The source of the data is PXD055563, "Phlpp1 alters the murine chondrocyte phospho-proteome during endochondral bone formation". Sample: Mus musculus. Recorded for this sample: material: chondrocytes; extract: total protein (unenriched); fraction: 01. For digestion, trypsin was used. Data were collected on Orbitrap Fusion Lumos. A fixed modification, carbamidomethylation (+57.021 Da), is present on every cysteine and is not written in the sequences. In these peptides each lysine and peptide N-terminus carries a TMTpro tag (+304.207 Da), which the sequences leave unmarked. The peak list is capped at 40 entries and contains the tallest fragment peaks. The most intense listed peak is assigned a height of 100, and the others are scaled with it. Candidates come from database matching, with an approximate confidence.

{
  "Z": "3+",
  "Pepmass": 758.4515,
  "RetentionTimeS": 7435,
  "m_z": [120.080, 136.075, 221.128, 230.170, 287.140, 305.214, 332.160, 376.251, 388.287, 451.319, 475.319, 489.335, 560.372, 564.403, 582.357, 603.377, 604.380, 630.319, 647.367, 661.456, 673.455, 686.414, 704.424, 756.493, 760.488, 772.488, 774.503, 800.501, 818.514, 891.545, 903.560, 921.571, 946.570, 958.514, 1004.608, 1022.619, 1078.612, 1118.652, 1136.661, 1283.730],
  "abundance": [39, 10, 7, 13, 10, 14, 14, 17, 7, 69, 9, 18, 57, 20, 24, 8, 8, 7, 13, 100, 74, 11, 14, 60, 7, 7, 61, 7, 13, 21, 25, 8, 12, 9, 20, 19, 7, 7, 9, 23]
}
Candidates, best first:
  ALAITFTNFVTEPLK - 99%
Modifications: only the fixed ones
Precursor error: -0.1 ppm
Protein match: Chloride channel CLIC-like protein 1 (Clcc1, Q99LI2)
Location: 299-313
Peaks accounted for: 661.46 y3; 673.46 b4; 451.32 y1; 774.50 b5; 756.49 b5-H2O; 560.37 b3; 120.08 immonium F; 903.56 b6-H2O; 1283.73 b9; 891.55 y5; 1004.61 b7-H2O; 564.40 y2; 1022.62 b7; 489.34 b2; 376.25 b1; 305.21 whole tag; 1136.66 b8; 921.57 b6; 1118.65 b8-H2O; 772.49 y4-H2O